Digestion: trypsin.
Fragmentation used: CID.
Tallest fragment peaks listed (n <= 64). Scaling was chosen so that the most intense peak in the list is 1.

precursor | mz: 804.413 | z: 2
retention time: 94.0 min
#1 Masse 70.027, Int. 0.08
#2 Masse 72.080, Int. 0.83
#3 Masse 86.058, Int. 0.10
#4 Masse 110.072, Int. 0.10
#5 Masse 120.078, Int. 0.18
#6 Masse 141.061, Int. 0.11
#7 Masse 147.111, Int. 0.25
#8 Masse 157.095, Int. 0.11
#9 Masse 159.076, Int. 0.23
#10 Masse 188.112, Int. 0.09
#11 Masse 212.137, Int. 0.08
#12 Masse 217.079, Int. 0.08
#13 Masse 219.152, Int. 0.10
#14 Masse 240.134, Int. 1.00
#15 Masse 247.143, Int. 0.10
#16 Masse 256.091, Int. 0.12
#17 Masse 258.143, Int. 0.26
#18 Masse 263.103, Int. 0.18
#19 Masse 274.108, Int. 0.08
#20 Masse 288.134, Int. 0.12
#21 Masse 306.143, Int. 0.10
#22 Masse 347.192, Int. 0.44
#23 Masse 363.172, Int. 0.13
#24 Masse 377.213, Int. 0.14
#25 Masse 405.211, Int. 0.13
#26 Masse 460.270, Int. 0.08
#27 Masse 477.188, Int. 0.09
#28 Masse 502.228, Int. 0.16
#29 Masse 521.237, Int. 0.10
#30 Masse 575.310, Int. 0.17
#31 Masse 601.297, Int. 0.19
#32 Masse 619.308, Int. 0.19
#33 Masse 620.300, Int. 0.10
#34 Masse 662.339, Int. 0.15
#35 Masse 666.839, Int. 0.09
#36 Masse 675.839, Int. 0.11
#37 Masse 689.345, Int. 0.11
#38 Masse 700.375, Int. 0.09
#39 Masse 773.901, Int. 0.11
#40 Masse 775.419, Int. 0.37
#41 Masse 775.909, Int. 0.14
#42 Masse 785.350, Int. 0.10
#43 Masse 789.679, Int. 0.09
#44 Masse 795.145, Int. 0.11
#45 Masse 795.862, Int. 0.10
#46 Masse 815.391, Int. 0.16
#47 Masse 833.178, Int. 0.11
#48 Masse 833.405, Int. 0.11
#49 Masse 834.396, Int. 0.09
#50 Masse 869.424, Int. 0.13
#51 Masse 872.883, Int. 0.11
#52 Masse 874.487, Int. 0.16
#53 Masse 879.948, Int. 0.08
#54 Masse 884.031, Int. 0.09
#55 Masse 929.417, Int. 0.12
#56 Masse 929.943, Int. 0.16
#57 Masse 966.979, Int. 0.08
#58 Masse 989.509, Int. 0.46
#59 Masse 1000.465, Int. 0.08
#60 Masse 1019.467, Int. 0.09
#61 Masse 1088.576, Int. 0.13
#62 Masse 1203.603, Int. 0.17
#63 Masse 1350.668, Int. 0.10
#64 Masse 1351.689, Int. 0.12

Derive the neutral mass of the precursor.
That works out to 1606.811 Da: (m/z − 1.00728) × 2.

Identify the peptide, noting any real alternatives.
GTVFDVDVLSDIAEK (prob. 99%)

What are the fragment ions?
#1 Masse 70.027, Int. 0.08 none
#2 Masse 72.080, Int. 0.83 immonium V
#3 Masse 86.058, Int. 0.10 none
#4 Masse 110.072, Int. 0.10 none
#5 Masse 120.078, Int. 0.18 immonium F
#6 Masse 141.061, Int. 0.11 none
#7 Masse 147.111, Int. 0.25 y1
#8 Masse 157.095, Int. 0.11 none
#9 Masse 159.076, Int. 0.23 b2
#10 Masse 188.112, Int. 0.09 none
#11 Masse 212.137, Int. 0.08 none
#12 Masse 217.079, Int. 0.08 none
#13 Masse 219.152, Int. 0.10 none
#14 Masse 240.134, Int. 1.00 b3-18
#15 Masse 247.143, Int. 0.10 int. VF
#16 Masse 256.091, Int. 0.12 none
#17 Masse 258.143, Int. 0.26 b3
#18 Masse 263.103, Int. 0.18 int. FD
#19 Masse 274.108, Int. 0.08 none
#20 Masse 288.134, Int. 0.12 none
#21 Masse 306.143, Int. 0.10 none
#22 Masse 347.192, Int. 0.44 y3
#23 Masse 363.172, Int. 0.13 none
#24 Masse 377.213, Int. 0.14 none
#25 Masse 405.211, Int. 0.13 b4
#26 Masse 460.270, Int. 0.08 y4
#27 Masse 477.188, Int. 0.09 none
#28 Masse 502.228, Int. 0.16 b5-18
#29 Masse 521.237, Int. 0.10 none
#30 Masse 575.310, Int. 0.17 y5
#31 Masse 601.297, Int. 0.19 b6-18
#32 Masse 619.308, Int. 0.19 b6
#33 Masse 620.300, Int. 0.10 none
#34 Masse 662.339, Int. 0.15 y6
#35 Masse 666.839, Int. 0.09 y12-18(2+)
#36 Masse 675.839, Int. 0.11 y12(2+)
#37 Masse 689.345, Int. 0.11 none
#38 Masse 700.375, Int. 0.09 none
#39 Masse 773.901, Int. 0.11 none
#40 Masse 775.419, Int. 0.37 y7
#41 Masse 775.909, Int. 0.14 y14(2+)
#42 Masse 785.350, Int. 0.10 none
#43 Masse 789.679, Int. 0.09 none
#44 Masse 795.145, Int. 0.11 none
#45 Masse 795.862, Int. 0.10 none
#46 Masse 815.391, Int. 0.16 b8-18
#47 Masse 833.178, Int. 0.11 none
#48 Masse 833.405, Int. 0.11 b8
#49 Masse 834.396, Int. 0.09 none
#50 Masse 869.424, Int. 0.13 none
#51 Masse 872.883, Int. 0.11 none
#52 Masse 874.487, Int. 0.16 y8
#53 Masse 879.948, Int. 0.08 none
#54 Masse 884.031, Int. 0.09 none
#55 Masse 929.417, Int. 0.12 none
#56 Masse 929.943, Int. 0.16 none
#57 Masse 966.979, Int. 0.08 none
#58 Masse 989.509, Int. 0.46 y9
#59 Masse 1000.465, Int. 0.08 none
#60 Masse 1019.467, Int. 0.09 none
#61 Masse 1088.576, Int. 0.13 y10
#62 Masse 1203.603, Int. 0.17 y11
#63 Masse 1350.668, Int. 0.10 y12
#64 Masse 1351.689, Int. 0.12 none

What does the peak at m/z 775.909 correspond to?
m/z 775.909, ion y14(2+), the last 14 residues (TVFDVDVLSDIAEK), charge 2+.

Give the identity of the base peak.
The peak at m/z 240.134 belongs to b3-18, i.e. the first 3 residues (GTV), charge 1+ after loss of water.